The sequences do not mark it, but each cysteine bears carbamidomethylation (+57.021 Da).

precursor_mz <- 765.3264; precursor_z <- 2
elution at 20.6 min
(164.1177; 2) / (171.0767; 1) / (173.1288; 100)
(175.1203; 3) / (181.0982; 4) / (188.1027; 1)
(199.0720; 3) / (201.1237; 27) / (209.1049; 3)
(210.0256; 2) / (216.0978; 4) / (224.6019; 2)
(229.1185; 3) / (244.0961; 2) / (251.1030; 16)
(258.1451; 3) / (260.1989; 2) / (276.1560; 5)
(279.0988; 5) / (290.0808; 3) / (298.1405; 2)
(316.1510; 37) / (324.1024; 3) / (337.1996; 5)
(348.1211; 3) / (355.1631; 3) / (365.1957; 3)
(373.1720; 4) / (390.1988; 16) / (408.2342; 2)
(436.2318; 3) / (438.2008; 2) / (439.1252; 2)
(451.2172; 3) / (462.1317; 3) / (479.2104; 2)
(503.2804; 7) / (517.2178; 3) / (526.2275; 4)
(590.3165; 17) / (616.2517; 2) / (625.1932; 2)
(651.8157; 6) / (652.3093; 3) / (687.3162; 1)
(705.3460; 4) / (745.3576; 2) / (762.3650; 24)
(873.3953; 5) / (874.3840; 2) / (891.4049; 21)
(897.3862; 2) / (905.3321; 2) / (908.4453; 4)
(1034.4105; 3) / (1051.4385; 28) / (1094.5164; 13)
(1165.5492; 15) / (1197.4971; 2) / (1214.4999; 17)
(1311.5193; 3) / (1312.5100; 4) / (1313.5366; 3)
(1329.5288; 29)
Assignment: SIDYCEGDSLNEK
Certainty: 0.99
Chemical formula: C62H96N16O27S; Calculated mass: 1528.6352 Da; Explained intensity: 79%; Bond coverage: 10 of 12; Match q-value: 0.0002; Residues whose order the peaks leave open: S1-I2, E12-K13
Interpreted peaks:
- a2, 173.1288
- b2, 201.1237
- int ID, 229.1185
- int DY-CO, 251.1030
- y2-H2O, 258.1451
- y2, 276.1560
- int DY, 279.0988
- int CE, 290.0808
- b3-H2O, 298.1405
- b3, 316.1510
- int YC, 324.1024
- y3-NH3, 373.1720
- y3, 390.1988
- a4, 451.2172
- int CEGD, 462.1317
- b4, 479.2104
- y4, 503.2804
- y9-H2O 2+, 517.2178
- y9 2+, 526.2275
- y5, 590.3165
- y6, 705.3460
- y7, 762.3650
- y8-H2O, 873.3953
- y8-NH3, 874.3840
- y8, 891.4049
- y9-NH3, 1034.4105
- y9, 1051.4385
- y10, 1214.4999
- y11-H2O, 1311.5193
- y11-NH3, 1312.5100
- y11, 1329.5288

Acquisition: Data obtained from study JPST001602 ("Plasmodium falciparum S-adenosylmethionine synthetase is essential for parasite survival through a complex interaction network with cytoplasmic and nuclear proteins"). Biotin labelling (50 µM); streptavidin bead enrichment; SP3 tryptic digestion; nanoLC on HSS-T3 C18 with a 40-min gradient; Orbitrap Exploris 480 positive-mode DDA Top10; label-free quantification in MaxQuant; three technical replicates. Experimental condition: organism: Plasmodium falciparum; strain: NF54; extract: streptavidin pull-down of biotinylated proteins; method: nanoLC-MS/MS Orbitrap Exploris 480 DDA positive mode. Cleaved with trypsin. Fragmentation | HCD.